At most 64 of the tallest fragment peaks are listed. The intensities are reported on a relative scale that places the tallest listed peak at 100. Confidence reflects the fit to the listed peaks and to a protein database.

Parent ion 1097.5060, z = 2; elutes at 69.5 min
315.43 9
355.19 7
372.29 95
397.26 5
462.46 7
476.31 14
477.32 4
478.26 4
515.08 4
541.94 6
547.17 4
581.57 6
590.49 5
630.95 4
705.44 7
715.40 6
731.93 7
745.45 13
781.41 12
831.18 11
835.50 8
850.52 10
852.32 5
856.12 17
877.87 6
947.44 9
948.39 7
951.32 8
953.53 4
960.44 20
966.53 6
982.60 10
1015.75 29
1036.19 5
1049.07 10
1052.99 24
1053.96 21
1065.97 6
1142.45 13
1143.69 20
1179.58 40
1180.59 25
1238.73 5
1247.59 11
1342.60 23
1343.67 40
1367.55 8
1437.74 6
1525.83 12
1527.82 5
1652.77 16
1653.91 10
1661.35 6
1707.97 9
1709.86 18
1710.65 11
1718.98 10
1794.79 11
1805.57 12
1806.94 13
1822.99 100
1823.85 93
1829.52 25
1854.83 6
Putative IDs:
#1 DSHHPASSFNVYFYGIPQGA | 99%
Bond coverage: 11 of 19; Peptide ends: one end was not made by the enzyme; Residues whose order the peaks leave open: D1-H3, P5-F9, N10-V11, Q18-G19
Fragment matches:
- 355.19: y4-NH3
- 372.29: y4
- 477.32: b4
- 590.49: b11++
- 705.44: y7
- 715.40: b7-NH3
- 745.45: b13++
- 835.50: y8-NH3
- 960.44: b17++
- 966.53: b9
- 1015.75: y9 or b18-H2O++
- 1052.99: b19++
- 1179.58: b11
- 1180.59: b11 isotope
- 1342.60: b12
- 1652.77: b14
- 1653.91: b14 isotope
- 1709.86: b15
- 1822.99: b16
- 1823.85: b16 isotope
- 1854.83: y17

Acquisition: Species sampled: Sus scrofa domesticus. The sample: strain: Pietrain; material: ejaculated spermatozoa; health: mature fertile; fraction: gel band 16; extract: SDS extraction, SDS-PAGE in-gel tryptic digest. The sample was digested using trypsin. Precursors were fragmented using CID; instrument: LTQ Orbitrap Velos. Fragments were measured at unit resolution, so match them within 0.5 m/z.